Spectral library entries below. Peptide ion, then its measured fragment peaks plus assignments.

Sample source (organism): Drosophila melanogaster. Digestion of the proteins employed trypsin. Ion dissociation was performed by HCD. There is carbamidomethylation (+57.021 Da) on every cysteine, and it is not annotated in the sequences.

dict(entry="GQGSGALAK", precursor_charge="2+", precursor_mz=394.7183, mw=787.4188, masses=[120.081, 127.051, 129.066, 129.103, 130.087, 141.066, 143.118, 145.061, 147.113, 152.035, 158.093, 169.061, 175.120, 186.088, 191.119, 210.080, 210.579, 218.151, 273.120, 290.147, 331.235, 344.158, 358.209, 368.686, 377.692, 384.152, 386.205, 402.272, 429.247, 439.231, 453.212, 459.294, 470.249, 546.326, 560.309, 580.312, 603.349, 617.340, 618.323, 714.381], heights=[10, 8, 26, 28, 12, 14, 13, 6, 24, 18, 6, 53, 18, 39, 7, 35, 23, 31, 11, 6, 17, 6, 8, 9, 7, 7, 8, 7, 7, 7, 8, 14, 10, 14, 7, 9, 100, 8, 10, 12], label=["", "internal GS-H2O", "internal GA", "y1-H2O", "y1-NH3", "", "", "internal GS", "y1", "", "a2", "b2-NH3", "", "b2", "", "", "", "y2", "internal QGS", "", "y3", "", "", "", "", "", "precursor-NH3 2+", "y4", "", "", "", "y5", "", "y6", "", "", "y7", "", "", "y8-NH3"])
Estimated probability: 0.99